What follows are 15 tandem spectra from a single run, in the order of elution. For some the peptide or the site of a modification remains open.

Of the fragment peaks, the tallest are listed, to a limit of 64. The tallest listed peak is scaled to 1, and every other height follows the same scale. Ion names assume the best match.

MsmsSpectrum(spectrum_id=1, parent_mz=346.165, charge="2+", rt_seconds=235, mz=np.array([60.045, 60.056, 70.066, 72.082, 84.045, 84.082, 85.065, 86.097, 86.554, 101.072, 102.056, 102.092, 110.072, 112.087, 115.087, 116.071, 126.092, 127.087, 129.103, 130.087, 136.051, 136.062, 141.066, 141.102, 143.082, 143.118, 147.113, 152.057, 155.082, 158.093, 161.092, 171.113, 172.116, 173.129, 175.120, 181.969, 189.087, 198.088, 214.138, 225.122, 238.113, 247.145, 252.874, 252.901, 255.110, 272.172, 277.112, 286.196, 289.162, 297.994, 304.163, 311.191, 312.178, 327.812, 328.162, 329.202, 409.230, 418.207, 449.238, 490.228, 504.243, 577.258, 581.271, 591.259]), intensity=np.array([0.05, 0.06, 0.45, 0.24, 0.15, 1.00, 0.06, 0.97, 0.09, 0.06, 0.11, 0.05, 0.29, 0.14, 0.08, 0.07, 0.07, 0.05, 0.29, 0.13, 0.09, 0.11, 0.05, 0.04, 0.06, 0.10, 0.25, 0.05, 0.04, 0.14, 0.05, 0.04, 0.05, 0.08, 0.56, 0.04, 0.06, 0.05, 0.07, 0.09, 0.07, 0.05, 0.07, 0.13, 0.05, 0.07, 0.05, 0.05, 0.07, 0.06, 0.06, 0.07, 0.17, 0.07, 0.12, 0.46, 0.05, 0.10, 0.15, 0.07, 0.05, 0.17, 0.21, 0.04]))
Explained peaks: -
Candidates: no reliable match

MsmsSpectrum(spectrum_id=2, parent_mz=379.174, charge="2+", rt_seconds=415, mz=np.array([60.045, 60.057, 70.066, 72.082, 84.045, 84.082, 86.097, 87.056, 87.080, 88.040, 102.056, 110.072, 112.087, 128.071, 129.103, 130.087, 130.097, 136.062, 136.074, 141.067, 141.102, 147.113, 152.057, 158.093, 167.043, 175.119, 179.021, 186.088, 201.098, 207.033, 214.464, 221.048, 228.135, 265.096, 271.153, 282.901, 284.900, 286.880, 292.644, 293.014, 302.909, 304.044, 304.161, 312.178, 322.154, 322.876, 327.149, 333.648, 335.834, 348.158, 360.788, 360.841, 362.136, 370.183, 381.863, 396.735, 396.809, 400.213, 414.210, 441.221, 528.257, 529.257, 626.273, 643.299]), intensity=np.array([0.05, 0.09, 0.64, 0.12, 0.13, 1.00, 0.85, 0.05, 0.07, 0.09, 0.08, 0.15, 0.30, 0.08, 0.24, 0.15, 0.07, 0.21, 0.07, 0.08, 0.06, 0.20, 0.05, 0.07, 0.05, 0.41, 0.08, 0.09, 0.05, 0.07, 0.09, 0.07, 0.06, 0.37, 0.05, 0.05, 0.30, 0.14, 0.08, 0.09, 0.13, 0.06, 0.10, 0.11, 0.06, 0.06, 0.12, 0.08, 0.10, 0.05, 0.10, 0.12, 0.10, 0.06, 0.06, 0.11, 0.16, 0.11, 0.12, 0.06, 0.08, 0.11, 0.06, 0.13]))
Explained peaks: -
Candidates: none found

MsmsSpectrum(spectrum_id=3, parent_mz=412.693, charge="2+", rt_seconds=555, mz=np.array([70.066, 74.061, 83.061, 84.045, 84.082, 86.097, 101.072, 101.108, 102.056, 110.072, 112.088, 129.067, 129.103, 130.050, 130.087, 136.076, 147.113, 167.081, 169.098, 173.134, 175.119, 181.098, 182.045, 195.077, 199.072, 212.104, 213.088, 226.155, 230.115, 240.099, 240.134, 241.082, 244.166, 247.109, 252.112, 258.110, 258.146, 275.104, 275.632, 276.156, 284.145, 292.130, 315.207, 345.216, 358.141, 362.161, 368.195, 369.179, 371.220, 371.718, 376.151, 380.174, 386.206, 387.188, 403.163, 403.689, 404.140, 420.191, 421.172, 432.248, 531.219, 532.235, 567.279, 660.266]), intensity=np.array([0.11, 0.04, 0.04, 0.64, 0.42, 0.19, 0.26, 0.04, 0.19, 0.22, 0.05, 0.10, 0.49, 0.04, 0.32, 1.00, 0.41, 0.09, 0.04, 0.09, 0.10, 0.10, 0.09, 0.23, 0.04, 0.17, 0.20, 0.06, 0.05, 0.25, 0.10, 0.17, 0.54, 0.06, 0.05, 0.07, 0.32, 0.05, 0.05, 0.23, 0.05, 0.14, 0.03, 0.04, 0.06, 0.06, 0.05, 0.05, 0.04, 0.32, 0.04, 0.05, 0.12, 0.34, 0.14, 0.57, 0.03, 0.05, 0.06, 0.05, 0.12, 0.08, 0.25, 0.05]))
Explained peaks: -
Candidates: unassigned

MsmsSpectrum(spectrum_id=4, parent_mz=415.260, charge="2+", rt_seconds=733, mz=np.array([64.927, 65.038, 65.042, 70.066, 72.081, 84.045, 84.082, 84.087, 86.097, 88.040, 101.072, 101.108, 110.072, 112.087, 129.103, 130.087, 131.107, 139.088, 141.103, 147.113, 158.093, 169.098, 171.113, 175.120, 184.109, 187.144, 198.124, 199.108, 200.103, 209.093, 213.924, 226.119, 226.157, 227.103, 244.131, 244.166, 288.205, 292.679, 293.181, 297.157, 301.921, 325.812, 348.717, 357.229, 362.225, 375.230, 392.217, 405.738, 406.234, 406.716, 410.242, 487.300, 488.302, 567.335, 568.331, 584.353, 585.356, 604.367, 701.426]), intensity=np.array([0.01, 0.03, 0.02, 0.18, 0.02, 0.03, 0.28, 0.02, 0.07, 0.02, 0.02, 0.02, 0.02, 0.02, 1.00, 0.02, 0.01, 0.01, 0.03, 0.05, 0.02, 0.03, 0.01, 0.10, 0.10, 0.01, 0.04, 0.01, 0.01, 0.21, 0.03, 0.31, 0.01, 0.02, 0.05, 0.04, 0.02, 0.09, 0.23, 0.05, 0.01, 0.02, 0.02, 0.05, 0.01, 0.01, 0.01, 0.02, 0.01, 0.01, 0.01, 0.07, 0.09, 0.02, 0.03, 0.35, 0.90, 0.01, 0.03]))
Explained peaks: 147.113 = y1+, 392.217 = y4+, 604.367 = y6+, 701.426 = y7+, 226.157 = b2+, 129.103 = y1-H2O+, 130.087 = y1-NH3+, 101.108 = a1+, 70.066 = immonium P, 72.081 = immonium V, 84.082 = immonium K-NH3, 86.097 = immonium L/I
Candidates:
- KPLVTGSK, 0.55
- anything else, 0.45

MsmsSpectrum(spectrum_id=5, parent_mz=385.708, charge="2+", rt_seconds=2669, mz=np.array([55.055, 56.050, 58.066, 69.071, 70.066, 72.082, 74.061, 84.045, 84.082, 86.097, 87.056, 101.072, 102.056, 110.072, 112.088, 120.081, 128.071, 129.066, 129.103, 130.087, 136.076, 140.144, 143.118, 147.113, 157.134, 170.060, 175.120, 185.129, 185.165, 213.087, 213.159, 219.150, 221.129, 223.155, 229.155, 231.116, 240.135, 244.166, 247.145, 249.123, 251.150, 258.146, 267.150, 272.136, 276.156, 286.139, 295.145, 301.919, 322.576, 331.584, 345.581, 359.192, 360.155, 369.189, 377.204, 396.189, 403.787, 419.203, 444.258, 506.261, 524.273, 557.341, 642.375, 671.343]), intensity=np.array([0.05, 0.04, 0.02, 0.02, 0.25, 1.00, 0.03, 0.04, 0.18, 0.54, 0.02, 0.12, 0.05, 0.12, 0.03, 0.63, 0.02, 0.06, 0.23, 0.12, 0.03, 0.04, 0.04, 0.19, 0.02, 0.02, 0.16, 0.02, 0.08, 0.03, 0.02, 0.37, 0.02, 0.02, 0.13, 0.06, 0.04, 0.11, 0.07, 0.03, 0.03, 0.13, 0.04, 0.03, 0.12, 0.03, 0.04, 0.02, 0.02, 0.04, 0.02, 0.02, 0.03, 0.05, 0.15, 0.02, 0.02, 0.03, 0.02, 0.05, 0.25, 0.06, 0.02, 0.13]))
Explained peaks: -
Candidates: no peptide assigned

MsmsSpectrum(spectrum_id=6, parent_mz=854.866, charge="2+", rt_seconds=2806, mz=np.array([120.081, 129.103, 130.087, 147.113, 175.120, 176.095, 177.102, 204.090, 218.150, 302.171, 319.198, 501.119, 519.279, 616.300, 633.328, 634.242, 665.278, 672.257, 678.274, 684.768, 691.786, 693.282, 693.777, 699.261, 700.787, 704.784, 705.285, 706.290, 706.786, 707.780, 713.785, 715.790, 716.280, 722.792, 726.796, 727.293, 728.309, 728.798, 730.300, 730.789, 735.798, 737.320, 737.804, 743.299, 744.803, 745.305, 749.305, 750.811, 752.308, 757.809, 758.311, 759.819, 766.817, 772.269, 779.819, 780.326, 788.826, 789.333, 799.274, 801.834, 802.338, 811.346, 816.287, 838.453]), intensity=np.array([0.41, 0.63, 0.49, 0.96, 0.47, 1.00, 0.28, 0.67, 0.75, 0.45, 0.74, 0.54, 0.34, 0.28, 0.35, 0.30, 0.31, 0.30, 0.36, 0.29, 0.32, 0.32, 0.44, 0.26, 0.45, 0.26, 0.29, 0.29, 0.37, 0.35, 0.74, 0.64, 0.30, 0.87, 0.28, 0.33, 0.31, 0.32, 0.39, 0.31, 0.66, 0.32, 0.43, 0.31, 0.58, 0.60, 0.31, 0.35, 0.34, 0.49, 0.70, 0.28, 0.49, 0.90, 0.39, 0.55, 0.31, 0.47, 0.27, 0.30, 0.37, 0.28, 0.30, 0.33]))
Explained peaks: -
Candidates: unidentified

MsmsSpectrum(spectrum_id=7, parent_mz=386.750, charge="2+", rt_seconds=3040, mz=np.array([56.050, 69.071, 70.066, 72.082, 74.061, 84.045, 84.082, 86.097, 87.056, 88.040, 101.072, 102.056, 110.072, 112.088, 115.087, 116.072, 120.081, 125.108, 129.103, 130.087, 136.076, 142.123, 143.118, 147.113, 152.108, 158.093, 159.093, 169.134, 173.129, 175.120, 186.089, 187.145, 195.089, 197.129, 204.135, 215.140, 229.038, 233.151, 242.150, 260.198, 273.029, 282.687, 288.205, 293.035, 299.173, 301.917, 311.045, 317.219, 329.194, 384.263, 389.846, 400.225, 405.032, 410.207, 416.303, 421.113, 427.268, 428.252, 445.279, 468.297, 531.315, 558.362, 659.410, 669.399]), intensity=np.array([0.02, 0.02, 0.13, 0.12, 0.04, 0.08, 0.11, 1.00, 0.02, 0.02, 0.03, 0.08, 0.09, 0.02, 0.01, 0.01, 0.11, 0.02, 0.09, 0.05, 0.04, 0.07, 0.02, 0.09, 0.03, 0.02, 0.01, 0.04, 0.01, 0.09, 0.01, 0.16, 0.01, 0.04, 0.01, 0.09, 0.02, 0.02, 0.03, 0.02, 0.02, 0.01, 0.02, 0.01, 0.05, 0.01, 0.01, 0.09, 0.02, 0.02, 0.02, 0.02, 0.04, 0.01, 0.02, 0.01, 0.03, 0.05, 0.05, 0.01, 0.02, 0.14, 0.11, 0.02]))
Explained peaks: 147.113 = y1+, 260.198 = y2+, 317.219 = y3+, 445.279 = y4+, 558.362 = y5+, 659.410 = y6+, 215.140 = b2+, 129.103 = y1-H2O+, 130.087 = y1-NH3+, 427.268 = y4-H2O+, 428.252 = y4-NH3+, 197.129 = b2-H2O+, 187.145 = a2+, 158.093 = int(QG-CO), 186.089 = int(QG), 242.150 = int(IQ), 299.173 = int(IQG), 74.061 = immonium T, 84.045 = immonium Q-NH3, 84.082 = immonium K-NH3, 86.097 = immonium L/I, 101.072 = immonium Q
Candidates:
- LTIQGLK, 0.95
Formula: C35H65N9O10
Calculated monoisotopic mass: 771.4854 Da

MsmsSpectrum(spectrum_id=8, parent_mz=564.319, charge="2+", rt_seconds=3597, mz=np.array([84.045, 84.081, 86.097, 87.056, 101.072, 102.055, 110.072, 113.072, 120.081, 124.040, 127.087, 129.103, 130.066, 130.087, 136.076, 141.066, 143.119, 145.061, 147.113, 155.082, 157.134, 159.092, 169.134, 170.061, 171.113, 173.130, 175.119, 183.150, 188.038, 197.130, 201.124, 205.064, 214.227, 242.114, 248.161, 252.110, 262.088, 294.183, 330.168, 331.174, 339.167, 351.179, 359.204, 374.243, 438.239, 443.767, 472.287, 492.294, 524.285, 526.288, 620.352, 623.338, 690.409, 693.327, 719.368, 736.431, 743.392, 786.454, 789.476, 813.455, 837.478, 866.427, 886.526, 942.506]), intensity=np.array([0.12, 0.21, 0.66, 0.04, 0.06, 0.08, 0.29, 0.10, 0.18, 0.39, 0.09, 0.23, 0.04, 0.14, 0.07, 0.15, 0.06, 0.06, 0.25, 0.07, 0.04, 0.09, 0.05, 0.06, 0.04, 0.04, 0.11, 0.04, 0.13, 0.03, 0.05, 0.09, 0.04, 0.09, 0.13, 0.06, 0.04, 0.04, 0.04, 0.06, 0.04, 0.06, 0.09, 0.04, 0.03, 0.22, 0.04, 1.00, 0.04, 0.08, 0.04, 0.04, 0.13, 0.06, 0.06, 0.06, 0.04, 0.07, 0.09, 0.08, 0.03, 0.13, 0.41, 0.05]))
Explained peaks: -
Candidates: no reliable match

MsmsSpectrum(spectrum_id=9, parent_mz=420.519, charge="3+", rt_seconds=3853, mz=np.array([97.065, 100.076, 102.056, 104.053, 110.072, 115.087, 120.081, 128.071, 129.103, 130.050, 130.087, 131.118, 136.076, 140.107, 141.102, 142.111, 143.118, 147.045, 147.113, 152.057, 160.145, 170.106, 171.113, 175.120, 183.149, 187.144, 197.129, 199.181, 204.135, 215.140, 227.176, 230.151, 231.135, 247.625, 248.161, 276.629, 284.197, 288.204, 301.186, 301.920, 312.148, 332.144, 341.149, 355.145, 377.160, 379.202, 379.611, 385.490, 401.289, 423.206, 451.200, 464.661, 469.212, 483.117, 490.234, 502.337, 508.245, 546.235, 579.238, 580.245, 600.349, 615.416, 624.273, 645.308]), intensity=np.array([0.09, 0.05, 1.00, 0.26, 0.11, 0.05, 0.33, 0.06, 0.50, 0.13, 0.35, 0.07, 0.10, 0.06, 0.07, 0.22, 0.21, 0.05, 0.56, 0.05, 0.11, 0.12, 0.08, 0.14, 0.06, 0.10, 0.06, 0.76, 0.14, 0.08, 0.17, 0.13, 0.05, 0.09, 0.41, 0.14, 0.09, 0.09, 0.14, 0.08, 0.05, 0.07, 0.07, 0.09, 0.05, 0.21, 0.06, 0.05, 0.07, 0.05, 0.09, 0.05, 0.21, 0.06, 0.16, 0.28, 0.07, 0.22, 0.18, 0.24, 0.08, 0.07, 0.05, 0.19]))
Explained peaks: 175.120 = y1+, 451.200 = y3+, 580.245 = y4+, 355.145 = y5++, 332.144 = b5-NH3++, 102.056 = immonium E, 104.053 = immonium M, 136.076 = immonium Y
Candidates:
- QYMKEEEM(ox)R, 0.35
- anything else, 0.65
Another precursor seems to contribute: MREEVITLIR [z=3] - 288.204 = y2+, 401.289 = y3+, 502.337 = y4+, 546.235 = b4+, 615.416 = y5+

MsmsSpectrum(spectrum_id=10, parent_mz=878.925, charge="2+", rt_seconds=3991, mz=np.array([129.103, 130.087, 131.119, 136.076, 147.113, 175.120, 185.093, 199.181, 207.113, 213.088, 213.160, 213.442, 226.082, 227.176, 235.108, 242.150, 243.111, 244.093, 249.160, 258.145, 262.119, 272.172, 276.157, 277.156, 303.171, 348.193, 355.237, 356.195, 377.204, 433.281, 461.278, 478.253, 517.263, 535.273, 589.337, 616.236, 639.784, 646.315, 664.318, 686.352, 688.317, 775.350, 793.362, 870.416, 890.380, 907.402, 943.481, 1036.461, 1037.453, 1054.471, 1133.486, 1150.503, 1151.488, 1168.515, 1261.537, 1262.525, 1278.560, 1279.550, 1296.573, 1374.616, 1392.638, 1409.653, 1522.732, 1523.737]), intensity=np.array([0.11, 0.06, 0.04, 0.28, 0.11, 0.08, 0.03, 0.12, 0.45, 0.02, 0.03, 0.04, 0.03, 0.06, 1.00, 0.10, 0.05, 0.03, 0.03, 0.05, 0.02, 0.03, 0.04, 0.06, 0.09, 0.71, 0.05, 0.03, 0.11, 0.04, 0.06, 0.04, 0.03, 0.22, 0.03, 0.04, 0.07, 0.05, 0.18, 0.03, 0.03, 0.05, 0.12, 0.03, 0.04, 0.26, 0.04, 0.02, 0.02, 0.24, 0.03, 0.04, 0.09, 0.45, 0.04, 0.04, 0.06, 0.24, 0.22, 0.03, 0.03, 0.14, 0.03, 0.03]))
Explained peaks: -
Candidates: not identified

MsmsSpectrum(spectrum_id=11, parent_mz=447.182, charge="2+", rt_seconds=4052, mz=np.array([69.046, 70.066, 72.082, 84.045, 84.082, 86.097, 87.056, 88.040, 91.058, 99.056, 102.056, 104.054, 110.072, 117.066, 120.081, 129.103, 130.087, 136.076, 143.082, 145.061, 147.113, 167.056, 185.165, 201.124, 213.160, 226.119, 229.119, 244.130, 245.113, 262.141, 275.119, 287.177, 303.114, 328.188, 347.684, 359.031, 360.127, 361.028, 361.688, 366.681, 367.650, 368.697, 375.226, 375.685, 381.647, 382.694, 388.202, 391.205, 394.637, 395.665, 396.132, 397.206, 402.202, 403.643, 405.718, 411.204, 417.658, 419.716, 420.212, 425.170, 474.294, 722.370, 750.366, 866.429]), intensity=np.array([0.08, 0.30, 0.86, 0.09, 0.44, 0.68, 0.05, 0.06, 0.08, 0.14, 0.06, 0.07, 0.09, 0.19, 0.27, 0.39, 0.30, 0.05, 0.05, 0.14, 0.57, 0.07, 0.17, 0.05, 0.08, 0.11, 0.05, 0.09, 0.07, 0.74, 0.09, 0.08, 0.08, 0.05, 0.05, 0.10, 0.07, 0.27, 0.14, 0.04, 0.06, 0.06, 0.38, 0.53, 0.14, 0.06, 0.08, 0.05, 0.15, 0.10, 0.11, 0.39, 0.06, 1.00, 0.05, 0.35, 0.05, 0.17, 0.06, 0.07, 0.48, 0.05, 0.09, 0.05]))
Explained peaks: -
Candidates: none found

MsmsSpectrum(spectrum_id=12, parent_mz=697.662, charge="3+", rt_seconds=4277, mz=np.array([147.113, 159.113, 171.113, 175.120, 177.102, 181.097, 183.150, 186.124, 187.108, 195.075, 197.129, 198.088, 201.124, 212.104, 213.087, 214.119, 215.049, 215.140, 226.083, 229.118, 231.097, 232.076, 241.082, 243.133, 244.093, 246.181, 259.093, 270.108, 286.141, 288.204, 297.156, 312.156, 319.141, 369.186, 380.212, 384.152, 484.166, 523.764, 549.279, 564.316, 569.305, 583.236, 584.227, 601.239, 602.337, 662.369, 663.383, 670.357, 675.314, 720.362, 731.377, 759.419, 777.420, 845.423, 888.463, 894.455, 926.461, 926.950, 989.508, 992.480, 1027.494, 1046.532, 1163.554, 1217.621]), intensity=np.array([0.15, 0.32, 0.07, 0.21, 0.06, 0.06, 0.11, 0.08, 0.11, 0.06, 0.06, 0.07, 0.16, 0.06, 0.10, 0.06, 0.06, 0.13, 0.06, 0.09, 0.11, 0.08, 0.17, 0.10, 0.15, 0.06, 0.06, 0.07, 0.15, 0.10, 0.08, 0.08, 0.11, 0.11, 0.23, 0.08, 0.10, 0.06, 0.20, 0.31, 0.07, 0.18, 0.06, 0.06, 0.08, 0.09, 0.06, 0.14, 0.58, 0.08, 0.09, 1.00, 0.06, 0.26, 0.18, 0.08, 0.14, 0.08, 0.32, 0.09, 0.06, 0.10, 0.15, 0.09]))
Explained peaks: -
Candidates: unknown

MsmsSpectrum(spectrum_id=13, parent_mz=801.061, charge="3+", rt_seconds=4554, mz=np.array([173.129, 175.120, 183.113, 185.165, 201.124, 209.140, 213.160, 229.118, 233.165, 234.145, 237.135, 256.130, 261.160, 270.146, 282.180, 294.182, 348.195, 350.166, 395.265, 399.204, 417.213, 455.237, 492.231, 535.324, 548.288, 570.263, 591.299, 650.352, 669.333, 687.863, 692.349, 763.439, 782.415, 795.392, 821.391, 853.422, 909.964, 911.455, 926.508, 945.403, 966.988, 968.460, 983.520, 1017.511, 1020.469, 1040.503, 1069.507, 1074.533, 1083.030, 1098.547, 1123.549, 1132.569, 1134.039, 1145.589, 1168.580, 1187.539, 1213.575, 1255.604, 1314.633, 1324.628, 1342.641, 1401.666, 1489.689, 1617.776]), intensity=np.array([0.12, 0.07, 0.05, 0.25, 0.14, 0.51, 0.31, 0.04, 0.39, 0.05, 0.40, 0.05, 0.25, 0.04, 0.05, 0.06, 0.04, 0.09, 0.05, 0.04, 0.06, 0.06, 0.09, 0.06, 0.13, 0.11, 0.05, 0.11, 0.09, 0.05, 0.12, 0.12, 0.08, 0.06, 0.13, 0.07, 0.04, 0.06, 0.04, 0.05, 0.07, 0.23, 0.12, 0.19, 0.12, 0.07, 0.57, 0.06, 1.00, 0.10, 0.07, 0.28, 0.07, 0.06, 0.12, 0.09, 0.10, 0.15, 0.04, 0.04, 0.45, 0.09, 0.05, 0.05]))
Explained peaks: -
Candidates: unassigned
Some peaks fit a peptide that may have been co-isolated: LFSSVTFETVEESK [z=2] - 234.145 = y2+, 261.160 = b2+, 492.231 = y4+, 591.299 = y5+, 692.349 = y6+, 821.391 = y7+, 911.455 = b8+, 968.460 = y8+, 1069.507 = y9+, 1168.580 = y10+, 1255.604 = y11+, 1342.641 = y12+

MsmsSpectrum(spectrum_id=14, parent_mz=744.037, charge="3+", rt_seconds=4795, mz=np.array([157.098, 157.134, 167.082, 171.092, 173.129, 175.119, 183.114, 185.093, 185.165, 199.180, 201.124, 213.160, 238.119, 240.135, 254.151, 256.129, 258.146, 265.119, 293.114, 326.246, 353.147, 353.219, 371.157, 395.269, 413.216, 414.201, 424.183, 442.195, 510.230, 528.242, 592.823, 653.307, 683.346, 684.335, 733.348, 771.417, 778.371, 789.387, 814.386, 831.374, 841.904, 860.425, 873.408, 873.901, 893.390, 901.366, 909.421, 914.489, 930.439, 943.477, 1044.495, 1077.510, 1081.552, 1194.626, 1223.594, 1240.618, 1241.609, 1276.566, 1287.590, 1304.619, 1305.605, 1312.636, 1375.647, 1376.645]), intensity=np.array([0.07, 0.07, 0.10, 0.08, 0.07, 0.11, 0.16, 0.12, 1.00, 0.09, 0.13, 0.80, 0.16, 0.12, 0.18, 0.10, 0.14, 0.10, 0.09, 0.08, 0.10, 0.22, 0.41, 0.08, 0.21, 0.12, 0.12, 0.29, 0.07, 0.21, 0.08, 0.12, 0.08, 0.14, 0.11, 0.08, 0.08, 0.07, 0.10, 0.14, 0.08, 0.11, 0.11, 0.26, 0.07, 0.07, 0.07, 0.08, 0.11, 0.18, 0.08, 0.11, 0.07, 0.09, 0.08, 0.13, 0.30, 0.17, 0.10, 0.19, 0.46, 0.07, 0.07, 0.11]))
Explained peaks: -
Candidates: none found

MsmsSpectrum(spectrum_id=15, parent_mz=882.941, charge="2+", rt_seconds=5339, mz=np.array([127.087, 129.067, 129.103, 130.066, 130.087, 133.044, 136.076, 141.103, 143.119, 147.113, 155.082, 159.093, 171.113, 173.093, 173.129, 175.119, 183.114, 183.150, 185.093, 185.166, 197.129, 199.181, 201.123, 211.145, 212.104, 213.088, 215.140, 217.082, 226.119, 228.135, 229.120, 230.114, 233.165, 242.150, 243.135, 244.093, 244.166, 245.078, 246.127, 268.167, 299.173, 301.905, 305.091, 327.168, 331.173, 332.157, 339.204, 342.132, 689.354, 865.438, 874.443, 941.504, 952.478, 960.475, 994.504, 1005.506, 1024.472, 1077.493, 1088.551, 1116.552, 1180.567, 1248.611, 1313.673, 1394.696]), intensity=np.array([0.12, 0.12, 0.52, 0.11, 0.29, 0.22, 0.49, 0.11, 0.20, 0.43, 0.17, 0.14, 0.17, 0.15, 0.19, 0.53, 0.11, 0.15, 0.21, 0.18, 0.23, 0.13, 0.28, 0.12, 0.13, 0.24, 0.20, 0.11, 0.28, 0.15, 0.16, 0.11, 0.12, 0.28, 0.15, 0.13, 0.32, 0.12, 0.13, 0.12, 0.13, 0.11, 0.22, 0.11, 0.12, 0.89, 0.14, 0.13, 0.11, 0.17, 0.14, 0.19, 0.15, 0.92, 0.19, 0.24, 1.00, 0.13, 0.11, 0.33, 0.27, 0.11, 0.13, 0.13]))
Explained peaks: 175.119 = y1+, 1024.472 = y9+, 1180.567 = y11+, 1394.696 = y13+, 242.150 = b3+, 960.475 = y9-CH4SO+, 133.044 = immonium C(cam)
Candidates:
- AAVETLGVPC(cam)FLGGM(ox)AR, 0.35
- anything else, 0.65

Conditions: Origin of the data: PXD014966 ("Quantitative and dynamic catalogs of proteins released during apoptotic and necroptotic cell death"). organism=Homo sapiens. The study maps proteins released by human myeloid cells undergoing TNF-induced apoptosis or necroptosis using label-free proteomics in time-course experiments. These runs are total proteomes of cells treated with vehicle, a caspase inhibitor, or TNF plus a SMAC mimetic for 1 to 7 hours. Sample conditions: time: 7 h; method: label-free. Digestion enzyme: trypsin. MS/MS fragmentation: HCD.